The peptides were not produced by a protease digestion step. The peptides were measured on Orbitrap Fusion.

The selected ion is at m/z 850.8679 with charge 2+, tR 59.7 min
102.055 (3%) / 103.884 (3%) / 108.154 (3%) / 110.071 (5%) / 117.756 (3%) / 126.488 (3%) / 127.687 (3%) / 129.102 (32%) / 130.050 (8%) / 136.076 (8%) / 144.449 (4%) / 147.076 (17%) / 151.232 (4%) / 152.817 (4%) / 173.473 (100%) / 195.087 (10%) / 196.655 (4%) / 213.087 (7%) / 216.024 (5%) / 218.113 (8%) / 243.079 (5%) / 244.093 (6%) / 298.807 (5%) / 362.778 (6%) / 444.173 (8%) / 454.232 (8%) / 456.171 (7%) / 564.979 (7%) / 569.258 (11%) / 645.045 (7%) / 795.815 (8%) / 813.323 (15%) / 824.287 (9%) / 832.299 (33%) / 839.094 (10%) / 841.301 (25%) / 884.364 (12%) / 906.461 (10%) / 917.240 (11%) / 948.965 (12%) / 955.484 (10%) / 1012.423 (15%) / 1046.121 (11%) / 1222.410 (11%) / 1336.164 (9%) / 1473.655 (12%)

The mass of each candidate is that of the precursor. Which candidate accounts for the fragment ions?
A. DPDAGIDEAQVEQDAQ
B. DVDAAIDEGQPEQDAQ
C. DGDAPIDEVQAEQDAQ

Choice A (DPDAGIDEAQVEQDAQ).

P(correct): 99%
Labelled peaks: 102.055 -> imm(E), 130.050 -> y1-17, 147.076 -> y1, 213.087 -> b2, 218.113 -> y2, 244.093 -> int(DAG), 444.173 -> y4-17, 454.232 -> int(PDAGI), 456.171 -> b5, 569.258 -> b6, 813.323 -> b8, 884.364 -> b9, 1012.423 -> b10